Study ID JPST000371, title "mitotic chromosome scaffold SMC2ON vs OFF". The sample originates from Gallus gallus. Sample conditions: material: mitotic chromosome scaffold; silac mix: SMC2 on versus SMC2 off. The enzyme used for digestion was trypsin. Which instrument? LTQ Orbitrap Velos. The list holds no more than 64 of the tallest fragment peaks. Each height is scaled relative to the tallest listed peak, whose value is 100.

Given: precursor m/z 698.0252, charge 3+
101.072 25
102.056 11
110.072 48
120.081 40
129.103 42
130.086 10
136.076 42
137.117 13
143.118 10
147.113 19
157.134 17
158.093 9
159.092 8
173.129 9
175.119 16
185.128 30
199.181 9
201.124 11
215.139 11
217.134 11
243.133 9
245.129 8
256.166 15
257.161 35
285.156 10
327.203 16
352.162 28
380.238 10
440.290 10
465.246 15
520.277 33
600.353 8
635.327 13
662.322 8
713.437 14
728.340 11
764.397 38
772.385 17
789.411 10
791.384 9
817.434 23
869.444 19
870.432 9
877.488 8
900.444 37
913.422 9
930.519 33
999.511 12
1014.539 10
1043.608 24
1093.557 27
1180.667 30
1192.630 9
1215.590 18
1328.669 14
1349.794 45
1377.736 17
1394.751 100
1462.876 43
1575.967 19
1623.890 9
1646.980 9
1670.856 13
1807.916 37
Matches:
1. (+57.02)-NIHAAAHQVSELPFPFEK	50%
2. NIH(+57.02)AAAHQVSELPFPFEK	10%
The doubt is over which residue is modified.
Precursor neutral mass: 2091.054 Da
Fragment matches under the best match:
imm H 110.072
y1-H2O+ 129.103
imm F 120.081
y6+ 764.397
y16+ 1807.916
b8+ 900.444
a2+ 257.161
y4+ 520.277
y9+ 1093.557
imm Q 101.072
y1+ 147.113
b11+ 1215.590
b7+ 772.385
b12+ 1328.669
b6+ 635.327
y15+ 1670.856
b9+ 999.511
imm E 102.056
y1-NH3+ 130.086
b2+ 285.156
y10+ 1192.630
y7+ 877.488